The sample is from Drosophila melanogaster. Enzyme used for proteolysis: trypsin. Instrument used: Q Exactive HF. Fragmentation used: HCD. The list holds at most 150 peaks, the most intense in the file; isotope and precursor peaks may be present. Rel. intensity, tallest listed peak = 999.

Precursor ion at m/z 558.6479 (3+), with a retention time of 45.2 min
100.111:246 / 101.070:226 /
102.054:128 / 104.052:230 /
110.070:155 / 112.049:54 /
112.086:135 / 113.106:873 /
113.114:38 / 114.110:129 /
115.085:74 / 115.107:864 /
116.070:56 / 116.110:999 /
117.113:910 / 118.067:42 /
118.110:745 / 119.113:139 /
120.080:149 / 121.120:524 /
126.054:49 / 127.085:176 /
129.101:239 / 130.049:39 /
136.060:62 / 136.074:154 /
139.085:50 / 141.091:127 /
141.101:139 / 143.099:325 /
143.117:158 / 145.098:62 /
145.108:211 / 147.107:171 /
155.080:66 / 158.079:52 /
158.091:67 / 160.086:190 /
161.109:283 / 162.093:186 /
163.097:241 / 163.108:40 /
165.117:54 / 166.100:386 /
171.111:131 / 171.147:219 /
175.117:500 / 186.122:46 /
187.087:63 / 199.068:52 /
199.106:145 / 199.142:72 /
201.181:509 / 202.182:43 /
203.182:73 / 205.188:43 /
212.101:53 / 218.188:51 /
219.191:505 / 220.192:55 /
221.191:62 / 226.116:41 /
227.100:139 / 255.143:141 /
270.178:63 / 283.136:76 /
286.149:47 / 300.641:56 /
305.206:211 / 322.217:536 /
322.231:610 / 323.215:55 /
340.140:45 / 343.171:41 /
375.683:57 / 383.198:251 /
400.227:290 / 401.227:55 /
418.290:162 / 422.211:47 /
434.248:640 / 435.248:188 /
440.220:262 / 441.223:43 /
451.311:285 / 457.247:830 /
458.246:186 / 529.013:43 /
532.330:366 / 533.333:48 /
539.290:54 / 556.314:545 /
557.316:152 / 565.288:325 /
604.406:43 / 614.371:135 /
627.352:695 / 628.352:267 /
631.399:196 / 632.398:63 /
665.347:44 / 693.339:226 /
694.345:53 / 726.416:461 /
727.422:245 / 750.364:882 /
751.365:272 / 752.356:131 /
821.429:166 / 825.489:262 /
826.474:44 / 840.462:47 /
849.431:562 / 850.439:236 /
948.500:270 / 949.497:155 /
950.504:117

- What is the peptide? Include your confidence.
  (+304.21)-EMQGVVVAVGPGAR
ID confidence: 99%

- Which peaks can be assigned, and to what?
  imm Q 101.070; imm E 102.054; imm M 104.052; imm R-NH3 112.086; reporter 113.106; reporter 113.114; reporter 114.110; reporter 115.107; reporter 116.110; reporter 117.113; reporter 118.110; reporter 119.113; reporter 121.120; internal GP-CO 127.085; internal VA-CO 143.117; internal GP 155.080; y1-NH3 158.091; internal VA 171.111; internal VV-CO 171.147; y1 175.117; internal VV 199.142; internal GPG 212.101; internal PGA 226.116; internal VVA 270.178; internal GPGA 283.136; y3-NH3 286.149; whole tag 305.206; y4-NH3 383.198; y4 400.227; y4 M+1 401.227; b1 434.248; b1 M+1 435.248; y5-NH3 440.220; y5-NH3 M+1 441.223; y5 457.247; y5 M+1 458.246; y6-NH3 539.290; y6 556.314; y6 M+1 557.316; b2 565.288; y7 627.352; y7 M+1 628.352; a3 665.347; b3 693.339; b3 M+1 694.345; y8 726.416; y8 M+1 727.422; b4 750.364; b4 M+1 751.365; y9 825.489; b5 849.431; b5 M+1 850.439; b6 948.500; b6 M+1 949.497; b6 M+2 950.504

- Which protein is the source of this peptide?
  10 kDa heat shock protein, mitochondrial (anon-WO0140519.48, Q9VFN5), residues 40 to 53.